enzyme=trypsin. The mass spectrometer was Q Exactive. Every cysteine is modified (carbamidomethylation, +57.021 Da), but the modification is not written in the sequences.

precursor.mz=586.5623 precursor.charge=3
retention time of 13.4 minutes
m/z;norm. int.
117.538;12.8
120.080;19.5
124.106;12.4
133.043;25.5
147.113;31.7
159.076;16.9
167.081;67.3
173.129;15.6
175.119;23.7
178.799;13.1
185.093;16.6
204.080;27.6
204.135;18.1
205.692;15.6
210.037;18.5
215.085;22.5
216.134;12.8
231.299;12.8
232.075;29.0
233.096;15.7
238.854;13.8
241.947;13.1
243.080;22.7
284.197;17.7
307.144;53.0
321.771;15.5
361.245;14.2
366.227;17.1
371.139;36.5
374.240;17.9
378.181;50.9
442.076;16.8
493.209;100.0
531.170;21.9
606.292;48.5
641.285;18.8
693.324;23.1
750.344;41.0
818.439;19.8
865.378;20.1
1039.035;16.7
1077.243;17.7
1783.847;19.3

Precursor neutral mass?
Subtract 1.00728 from the m/z and multiply the result by 3: 1756.665 Da.

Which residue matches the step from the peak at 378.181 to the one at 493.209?
Between the peaks lies a gap of 115.028, matching aspartate (D), for which the residue mass is 115.027.

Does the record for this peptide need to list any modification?
No reportable modification.

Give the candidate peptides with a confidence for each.
EMQCAGTDDGSIDACK
Estimated probability: 0.99

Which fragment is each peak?
147.11: y1 | 307.14: y2 | 378.18: y3 | 493.21: y4 | 606.29: y5 | 693.32: y6 | 750.34: y7 | 865.38: y8 | 243.08: b2-H2O | 371.14: b3-H2O | 531.17: b4-H2O | 233.10: a2 | 159.08: int. GT | 204.08: int. CA-CO | 232.08: int. CA | 133.04: imm C(cam)

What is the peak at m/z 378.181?
m/z 378.181 is due to y3, that is, the last 3 residues (ACK), charge 1+.

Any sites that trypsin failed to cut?
Count: 0.

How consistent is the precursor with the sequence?
Calc. m/z 586.5640, error -2.9 ppm.